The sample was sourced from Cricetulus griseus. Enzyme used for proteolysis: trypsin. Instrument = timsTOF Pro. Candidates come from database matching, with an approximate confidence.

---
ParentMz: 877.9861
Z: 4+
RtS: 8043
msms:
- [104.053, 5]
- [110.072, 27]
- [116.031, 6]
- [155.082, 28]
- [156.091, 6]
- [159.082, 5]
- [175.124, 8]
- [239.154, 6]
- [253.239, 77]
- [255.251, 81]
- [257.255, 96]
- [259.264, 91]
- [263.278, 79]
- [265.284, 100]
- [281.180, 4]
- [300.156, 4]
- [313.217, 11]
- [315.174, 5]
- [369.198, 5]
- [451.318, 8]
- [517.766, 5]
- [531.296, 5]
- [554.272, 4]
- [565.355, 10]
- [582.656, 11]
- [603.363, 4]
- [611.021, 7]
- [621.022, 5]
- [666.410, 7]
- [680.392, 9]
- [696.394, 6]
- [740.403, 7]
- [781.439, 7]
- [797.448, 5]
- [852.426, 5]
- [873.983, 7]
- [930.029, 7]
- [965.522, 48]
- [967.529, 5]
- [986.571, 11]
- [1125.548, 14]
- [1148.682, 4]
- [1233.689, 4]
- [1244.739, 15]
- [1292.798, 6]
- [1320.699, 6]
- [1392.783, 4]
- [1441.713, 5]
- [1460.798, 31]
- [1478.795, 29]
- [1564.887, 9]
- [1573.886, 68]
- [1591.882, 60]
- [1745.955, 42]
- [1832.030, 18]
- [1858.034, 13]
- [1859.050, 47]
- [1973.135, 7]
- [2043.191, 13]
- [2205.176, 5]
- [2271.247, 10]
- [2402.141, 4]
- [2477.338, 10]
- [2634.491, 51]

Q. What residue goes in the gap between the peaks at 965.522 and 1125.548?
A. Taking the difference yields 160.026, in agreement with cysteine (C) with carbamidomethylation, residue mass 160.031.

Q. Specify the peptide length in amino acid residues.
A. Length: 28 residues.

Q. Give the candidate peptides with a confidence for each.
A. [TMTpro]-QVASHVGLHSASIPGILALDLC[Carbamidomethyl]PSDTNK[TMTpro], 99%

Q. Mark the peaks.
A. H immonium (110.072) | internal ALD (300.156) | y1 (451.318) | b13^3+ (531.296) | y7-H2O^2+ (554.272) | y2 (565.355) | b15^3+ (582.656) | y3 (666.410) | b11^2+ (696.394) | y4 (781.439) | y13-NH3^2+ (873.983) | b16^2+ (930.029) | y6 (965.522) | b17^2+ (986.571) | y7 (1125.548) | b9 (1233.689) | b12-H2O (1460.798) | b12 (1478.795) | b13-H2O (1573.886) | b13 (1591.882) | b15 (1745.955) | b16 (1859.050) | b18 (2043.191) | b20 (2271.247)